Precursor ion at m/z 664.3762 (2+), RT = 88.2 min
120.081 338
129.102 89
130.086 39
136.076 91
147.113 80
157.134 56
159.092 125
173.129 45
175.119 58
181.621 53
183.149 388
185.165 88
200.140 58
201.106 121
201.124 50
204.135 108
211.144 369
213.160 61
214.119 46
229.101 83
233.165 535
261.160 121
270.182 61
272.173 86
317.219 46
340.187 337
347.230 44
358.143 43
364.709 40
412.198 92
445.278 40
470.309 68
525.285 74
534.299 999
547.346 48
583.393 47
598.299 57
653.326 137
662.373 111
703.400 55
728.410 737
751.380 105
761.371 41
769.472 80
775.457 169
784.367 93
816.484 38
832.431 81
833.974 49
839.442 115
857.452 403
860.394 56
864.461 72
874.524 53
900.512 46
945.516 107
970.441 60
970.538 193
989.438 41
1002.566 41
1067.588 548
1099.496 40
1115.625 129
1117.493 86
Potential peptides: {"FIPLEPWQIGK": "secure, 99%"}
Modified residues: none
Chemical formula: C66H98N14O15
Calculated mass: 1326.7336 Da
Error: +3.2 ppm
Matched intensity: 68%
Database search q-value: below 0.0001
Taxon: Cricetulus griseus
Neutral mass: 1326.738 Da
Peak identities:
120.08 immonium F
129.10 y1-H2O
130.09 y1-NH3
147.11 y1
159.09 immonium W
183.15 int. IP-CO
204.14 y2
211.14 int. IP
233.17 a2
261.16 b2
317.22 y3
340.19 int. PLE
364.71 y6 2+
412.20 int. PWQ
445.28 y4
525.29 int. PWQI
534.30 y9 2+
728.41 y6
751.38 int. PLEPWQ
839.44 y7-H2O
857.45 y7
970.54 y8
1067.59 y9

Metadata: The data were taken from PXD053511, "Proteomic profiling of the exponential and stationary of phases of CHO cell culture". Sample species: Cricetulus griseus. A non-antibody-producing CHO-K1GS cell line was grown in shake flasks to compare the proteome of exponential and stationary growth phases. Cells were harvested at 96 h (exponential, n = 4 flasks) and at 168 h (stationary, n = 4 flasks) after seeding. Sample conditions: strain: CHO-K1GS (non-antibody producing); material: cell pellet; medium: CD FortiCHO with 4 mM L-glutamine; treatment: cycloheximide before harvest; dose: 100 µg/ml for 5 min; time: 96 h (exponential phase). The protein sample was treated with trypsin for digestion. Fragmentation by HCD; spectra measured on Orbitrap Eclipse.